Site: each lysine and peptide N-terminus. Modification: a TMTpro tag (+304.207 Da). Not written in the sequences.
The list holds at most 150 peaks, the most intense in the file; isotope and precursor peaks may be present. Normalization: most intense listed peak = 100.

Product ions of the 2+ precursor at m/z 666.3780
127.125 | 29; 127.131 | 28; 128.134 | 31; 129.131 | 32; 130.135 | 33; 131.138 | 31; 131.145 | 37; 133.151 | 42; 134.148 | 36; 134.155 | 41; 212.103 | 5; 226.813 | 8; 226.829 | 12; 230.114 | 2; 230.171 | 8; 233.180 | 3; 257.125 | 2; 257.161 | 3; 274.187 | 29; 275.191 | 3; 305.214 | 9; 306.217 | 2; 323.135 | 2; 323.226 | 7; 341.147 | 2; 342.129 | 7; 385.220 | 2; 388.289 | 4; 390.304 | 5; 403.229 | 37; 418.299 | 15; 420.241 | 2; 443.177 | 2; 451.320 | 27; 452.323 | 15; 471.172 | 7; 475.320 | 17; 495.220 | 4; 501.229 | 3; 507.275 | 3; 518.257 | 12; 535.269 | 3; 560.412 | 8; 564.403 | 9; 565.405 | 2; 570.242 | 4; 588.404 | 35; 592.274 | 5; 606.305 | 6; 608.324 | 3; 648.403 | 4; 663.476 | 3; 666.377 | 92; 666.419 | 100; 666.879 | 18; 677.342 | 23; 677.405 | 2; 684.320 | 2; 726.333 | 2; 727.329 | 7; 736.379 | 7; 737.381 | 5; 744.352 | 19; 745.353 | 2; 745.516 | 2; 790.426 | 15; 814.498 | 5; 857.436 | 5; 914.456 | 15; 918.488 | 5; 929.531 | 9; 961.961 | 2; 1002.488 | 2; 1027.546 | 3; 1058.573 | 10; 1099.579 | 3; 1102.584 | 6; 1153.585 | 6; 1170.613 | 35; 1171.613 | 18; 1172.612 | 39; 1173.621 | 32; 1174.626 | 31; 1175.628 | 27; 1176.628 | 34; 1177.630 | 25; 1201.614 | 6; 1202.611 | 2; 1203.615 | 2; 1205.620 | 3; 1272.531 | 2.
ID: LGIPEDEVR
How sure: 0.99
Modifications: only the fixed ones; Elemental formula: C52[13C]7H99N13[15N]2O19; Mass error: -0.2 ppm; Species: Bdellovibrio bacteriovorus; Observed mass: 1330.741 Da
Annotated peaks:
precursor 2+	666.377
reporter	133.151
reporter	134.155
y(3)	403.229
reporter	131.145
reporter	134.148
b(3)	588.404
reporter	130.135
reporter	129.131
reporter	131.138
reporter	128.134
reporter	127.125
y(2)	274.187
reporter	127.131
y(6)	744.352
precursor 2+ isotope	666.879
b(2)	475.320
b(1)	418.299
y(8)	914.456
y(4)	518.257
b(7)	1058.573
tag ion	305.214
b(6)	929.531
a(3)	560.412
y(6)-NH3	727.329
int(PEDE)	471.172
int(PED)	342.129
b(5)	814.498
a(1)	390.304
y(7)	857.436
int(PEDEV)	570.242
y(2) isotope	275.191
y(4)-NH3	501.229
y(2)-NH3	257.161
y(6) isotope	745.353
tag ion isotope	306.217
y(3)-H2O	385.220

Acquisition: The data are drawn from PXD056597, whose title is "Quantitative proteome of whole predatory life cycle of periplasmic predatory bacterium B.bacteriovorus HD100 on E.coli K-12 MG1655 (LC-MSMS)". Derived from Bdellovibrio bacteriovorus HD100. Experimental condition: strain: HD100 and K-12 MG1655; material: cell pellet; genotype: wild type; medium: Ca/HEPES buffer. Proteins were digested with trypsin. Instrument used: Orbitrap Fusion Lumos.